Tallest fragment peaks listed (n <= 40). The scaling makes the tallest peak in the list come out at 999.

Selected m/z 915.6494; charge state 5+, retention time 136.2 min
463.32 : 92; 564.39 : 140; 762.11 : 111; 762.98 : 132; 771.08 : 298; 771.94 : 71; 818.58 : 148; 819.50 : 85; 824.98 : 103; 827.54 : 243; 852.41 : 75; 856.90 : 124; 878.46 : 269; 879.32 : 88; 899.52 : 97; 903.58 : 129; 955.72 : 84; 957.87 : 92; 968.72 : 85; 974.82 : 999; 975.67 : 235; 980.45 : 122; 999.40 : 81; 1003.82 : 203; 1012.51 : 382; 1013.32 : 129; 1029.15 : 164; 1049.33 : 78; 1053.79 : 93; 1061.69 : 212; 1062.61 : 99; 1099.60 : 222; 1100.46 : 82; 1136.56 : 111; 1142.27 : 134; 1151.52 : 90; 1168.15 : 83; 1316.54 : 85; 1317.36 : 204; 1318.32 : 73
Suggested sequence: HLIVTPSGC[Carbamidomethyl]GEQNM[Oxidation]IGMTPTVIAVHYLDETEQWEKFGLEK
Probability: 0.45
Alternative assignments: HLIVTPSGC[Carbamidomethyl]GEQNMIGM[Oxidation]TPTVIAVHYLDETEQWEKFGLEK (prob. 0.45)
Explained peaks for the first candidate: 1316.54 [y22++], 878.46 [y22+++], 955.72 [y24+++], 974.82 [y25+++], 1012.51 [y26+++], 1099.60 [y28+++], 1142.27 [y29+++], 463.32 [b4], 564.39 [b5], 1151.52 [b11], 771.08 [b14++], 827.54 [b15++], 1168.15 [y19++ or b22-H2O++]

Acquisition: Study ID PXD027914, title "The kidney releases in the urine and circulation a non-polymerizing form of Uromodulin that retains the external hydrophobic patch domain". Species of origin: Homo sapiens. Sample conditions: method: Orbitrap Fusion Lumos, trypsin digest, CID. Enzyme: trypsin. Fragmentation used: CID. The fragment scans are low resolution (about ±0.5 m/z).